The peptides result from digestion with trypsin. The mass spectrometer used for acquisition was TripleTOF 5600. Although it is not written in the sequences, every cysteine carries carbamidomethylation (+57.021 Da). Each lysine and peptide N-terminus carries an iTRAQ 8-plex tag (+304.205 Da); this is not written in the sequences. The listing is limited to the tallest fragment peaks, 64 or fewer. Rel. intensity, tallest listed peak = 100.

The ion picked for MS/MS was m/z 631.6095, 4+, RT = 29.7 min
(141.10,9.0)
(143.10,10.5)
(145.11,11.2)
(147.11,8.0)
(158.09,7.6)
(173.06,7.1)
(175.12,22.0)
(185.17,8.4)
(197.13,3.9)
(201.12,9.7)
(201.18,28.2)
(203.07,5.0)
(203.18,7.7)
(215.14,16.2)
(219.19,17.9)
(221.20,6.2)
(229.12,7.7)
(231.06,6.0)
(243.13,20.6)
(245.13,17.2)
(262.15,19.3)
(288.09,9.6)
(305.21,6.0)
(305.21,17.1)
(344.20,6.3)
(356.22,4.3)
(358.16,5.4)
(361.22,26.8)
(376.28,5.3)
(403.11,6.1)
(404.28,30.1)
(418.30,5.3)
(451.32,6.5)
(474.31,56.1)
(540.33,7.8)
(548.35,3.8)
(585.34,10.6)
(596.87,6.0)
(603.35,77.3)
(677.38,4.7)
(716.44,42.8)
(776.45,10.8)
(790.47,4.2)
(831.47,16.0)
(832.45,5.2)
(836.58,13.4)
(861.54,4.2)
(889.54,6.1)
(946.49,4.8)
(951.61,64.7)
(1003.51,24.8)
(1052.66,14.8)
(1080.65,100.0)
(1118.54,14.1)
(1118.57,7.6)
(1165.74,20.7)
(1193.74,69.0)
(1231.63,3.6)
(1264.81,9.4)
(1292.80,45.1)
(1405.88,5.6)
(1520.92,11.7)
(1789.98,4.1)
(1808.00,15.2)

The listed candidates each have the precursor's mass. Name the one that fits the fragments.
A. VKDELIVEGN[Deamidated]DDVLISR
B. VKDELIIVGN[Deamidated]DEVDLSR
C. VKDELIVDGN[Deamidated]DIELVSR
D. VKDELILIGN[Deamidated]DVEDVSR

C, VKDELIVDGN[Deamidated]DIELVSR.

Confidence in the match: 0.98
Assignments:
158.09: y1-NH3
173.06: int DG
175.12: y1
201.12: int DI-CO
203.07: int N[Deamidated]D-CO
215.14: int EL-CO
229.12: int DI
231.06: int N[Deamidated]D
243.13: int EL
245.13: y2-NH3
262.15: y2
288.09: int DGN[Deamidated]
305.21: intact tag
344.20: y3-NH3
356.22: int ELI
358.16: int DEL
361.22: y3
376.28: a1
403.11: int DGN[Deamidated]D
404.28: b1
474.31: y4
585.34: y5-H2O
603.35: y5
677.38: int KDE
716.44: y6
790.47: int KDEL
831.47: y7
836.58: b2
946.49: y8
951.61: b3
1003.51: y9
1052.66: a4
1080.65: b4
1118.54: y10
1165.74: a5
1193.74: b5
1405.88: b7
1520.92: b8
1789.98: b11-H2O
1808.00: b11